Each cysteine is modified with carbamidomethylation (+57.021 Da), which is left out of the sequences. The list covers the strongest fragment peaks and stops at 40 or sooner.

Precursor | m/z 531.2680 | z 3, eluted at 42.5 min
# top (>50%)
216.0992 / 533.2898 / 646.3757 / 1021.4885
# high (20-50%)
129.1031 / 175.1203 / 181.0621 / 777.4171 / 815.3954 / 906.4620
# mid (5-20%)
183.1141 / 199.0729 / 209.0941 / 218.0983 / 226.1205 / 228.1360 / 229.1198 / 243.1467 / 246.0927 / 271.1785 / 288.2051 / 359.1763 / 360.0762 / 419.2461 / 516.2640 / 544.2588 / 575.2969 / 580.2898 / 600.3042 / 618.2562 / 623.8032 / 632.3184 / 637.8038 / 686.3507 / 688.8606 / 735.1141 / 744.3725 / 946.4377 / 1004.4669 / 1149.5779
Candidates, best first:
* SQLNKDEMLNMIR [0.99]
Mods: none
Mass error: -2.3 ppm
Share of listed intensity explained: 79%
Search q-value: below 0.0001
Protein's organism: Trichoplusia ni
Order not fixed by the main ion series: S1-Q2
Annotation:
- y4, 533.2898
- b2, 216.0992
- y5, 646.3757
- y8, 1021.4885
- b7, 815.3954
- y7, 906.4620
- y1, 175.1203
- y6, 777.4171
- y10^2, 632.3184
- y3, 419.2461
- b8, 946.4377
- y11^2, 688.8606
- y9, 1149.5779
- y4-17, 516.2640
- y2-17, 271.1785
- y9^2, 575.2969
- y2, 288.2051
- internal NK, 243.1467
- y12-17^2, 744.3725
- y10-17^2, 623.8032
- internal MLN, 359.1763
- internal NM-28, 218.0983
- internal LN, 228.1360
- b6, 686.3507
- y8-17, 1004.4669
- internal NM, 246.0927
- b2-17, 199.0729

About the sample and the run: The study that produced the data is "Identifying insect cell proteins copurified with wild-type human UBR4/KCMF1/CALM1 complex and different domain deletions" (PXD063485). Sample organism: Trichoplusia ni. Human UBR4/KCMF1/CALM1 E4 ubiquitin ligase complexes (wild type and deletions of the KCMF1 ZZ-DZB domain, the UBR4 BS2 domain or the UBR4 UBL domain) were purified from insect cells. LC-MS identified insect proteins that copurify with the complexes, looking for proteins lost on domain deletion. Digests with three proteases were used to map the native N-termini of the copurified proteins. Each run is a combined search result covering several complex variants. Peptides were produced with trypsin as the protease. Data were collected with HCD fragmentation on Orbitrap Exploris 480.